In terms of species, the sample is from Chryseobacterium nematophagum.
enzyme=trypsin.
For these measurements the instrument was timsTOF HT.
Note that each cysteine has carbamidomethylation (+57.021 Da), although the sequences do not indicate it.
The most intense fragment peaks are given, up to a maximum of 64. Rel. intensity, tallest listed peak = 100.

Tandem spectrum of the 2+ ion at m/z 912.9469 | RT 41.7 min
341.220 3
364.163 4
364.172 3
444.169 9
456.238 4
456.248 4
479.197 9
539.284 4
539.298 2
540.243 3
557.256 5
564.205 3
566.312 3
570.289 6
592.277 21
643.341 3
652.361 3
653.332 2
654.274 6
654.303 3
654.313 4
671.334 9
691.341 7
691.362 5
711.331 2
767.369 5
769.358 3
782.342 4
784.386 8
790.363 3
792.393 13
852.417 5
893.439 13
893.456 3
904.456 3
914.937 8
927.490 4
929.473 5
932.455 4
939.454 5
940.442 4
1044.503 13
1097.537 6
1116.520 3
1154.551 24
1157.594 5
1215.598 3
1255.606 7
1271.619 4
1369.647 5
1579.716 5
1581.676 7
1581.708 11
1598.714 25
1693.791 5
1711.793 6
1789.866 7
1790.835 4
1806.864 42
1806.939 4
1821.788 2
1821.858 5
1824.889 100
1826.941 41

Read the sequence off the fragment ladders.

The uncharged mass of the precursor at m/z 912.9469 (2+) is 1823.879 Da.

y ladder, read from the C-terminal end, beginning with water plus a proton (19.018):
y(n) 364.163: +345.145 = residues not identified by this step
y(n) 479.197: +115.034 = D
y(n) 592.277: +113.080 = L/I
y(n) 691.341: +99.064 = V
y(n) 792.393: +101.052 = T
y(n) 893.439: +101.046 = T
y(n) 1097.537: +204.098 = maybe F + G; order not shown
y(n) 1154.551: +57.014 = G
y(n) 1255.606: +101.055 = T
y(n) 1369.647: +114.041 = N
y(n) 1598.714: +229.067 = maybe D + N; order not shown
y(n) 1711.793: +113.079 = L/I
Subtracting the last y ion from MH+: 113.09 = L/I

b-ion ladder, read starting at the N-terminus, from a single proton (1.007):
b(n) 341.220: +340.213 = residues not identified by this step
b(n) 456.248: +115.028 = D
b(n) 570.289: +114.041 = N
b(n) 671.334: +101.045 = T
b(n) 932.455: +261.121 = maybe F + N; order not shown

Given the precursor mass, the b ion at 341.220 and the y ion at 1598.714 break bonds that are 114.04 apart: N

Together the steps give LLNDNTG(204.098 Da)TTVLD(345.145 Da), with each open stretch written as its mass. Any L could be I.

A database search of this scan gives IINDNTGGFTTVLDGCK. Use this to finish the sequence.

The gap of 204.098 is GF, calculated 204.090.
The gap of 345.145 is GC(cam)K, calculated 345.147.
The whole peptide comes to 1823.872 Da, against 1823.879 measured.

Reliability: 99%
What each peak is: y(3) +GCK = 364.16, y(4) +D = 479.20, y(5) +L = 592.28, y(6) +V = 691.34, y(7) +T = 792.39, y(8) +T = 893.44, y(10) +GF = 1097.54, y(11) +G = 1154.55, y(12) +T = 1255.61, y(13) +N = 1369.65, y(15) +ND = 1598.71, y(16) +I = 1711.79, b(3) +IIN = 341.22, b(4) +D = 456.25, b(5) +N = 570.29, b(6) +T = 671.33, b(9) +GGF = 932.46, y(15)-NH3 = 1581.68, y(16)-H2O = 1693.79, b(6)-H2O = 653.33, b(6)-NH3 = 654.31, b(7)-NH3 = 711.33, b(8)-H2O = 767.37, b(11)-H2O = 1116.52, b(12)-H2O = 1215.60, a(6) = 643.34, a(9) = 904.46, parent = 1824.89